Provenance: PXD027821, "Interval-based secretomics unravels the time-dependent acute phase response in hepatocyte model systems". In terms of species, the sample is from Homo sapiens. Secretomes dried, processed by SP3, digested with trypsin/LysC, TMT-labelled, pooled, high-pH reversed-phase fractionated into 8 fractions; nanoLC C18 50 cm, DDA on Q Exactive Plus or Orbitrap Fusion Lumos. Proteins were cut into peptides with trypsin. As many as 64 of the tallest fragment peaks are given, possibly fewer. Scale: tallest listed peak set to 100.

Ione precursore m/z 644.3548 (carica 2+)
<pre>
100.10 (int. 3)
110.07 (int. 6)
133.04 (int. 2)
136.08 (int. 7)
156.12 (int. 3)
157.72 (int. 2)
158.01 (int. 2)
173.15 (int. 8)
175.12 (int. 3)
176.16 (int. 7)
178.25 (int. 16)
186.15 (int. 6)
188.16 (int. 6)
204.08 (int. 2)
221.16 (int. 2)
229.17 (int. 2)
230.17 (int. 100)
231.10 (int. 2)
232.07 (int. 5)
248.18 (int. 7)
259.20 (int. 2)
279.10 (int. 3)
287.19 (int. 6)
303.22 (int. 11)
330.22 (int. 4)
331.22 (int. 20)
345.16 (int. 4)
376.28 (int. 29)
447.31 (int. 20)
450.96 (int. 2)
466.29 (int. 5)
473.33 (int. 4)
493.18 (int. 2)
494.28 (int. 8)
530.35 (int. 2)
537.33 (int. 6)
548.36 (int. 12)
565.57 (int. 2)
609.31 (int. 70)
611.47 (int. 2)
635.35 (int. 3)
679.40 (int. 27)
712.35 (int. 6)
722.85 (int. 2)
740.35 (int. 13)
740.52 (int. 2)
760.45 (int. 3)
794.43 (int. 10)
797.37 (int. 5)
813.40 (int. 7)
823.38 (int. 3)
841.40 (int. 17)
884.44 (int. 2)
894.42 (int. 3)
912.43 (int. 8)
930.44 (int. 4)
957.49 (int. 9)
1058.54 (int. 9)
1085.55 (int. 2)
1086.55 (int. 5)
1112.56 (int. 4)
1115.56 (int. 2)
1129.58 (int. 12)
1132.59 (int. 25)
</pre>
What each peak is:
376.28 y1 +K[TMT6plex]
447.31 y2 +A
548.36 y3 +T
679.40 y4 +M
794.43 y5 +D
957.49 y6 +Y
331.22 b1 +[TMT6plex]-T
494.28 b2 +Y
609.31 b3 +D
740.35 b4 +M
841.40 b5 +T
912.43 b6 +A
530.35 y3-H2O
823.38 b5-H2O
894.42 b6-H2O
303.22 a1
466.29 a2
712.35 a4
813.40 a5
884.44 a6
635.35 precursor-H2O^2+
279.10 internal YD
136.08 Imm-Y
230.17 intact tag
Peptide call: [TMT6plex]-TYDMTAK[TMT6plex]
ID confidence: 99%
Not ruled out: none
Precursor error: +0.3 ppm
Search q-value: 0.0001
Precursor neutral mass: 1286.695 Da
Order not shown by the fragments: none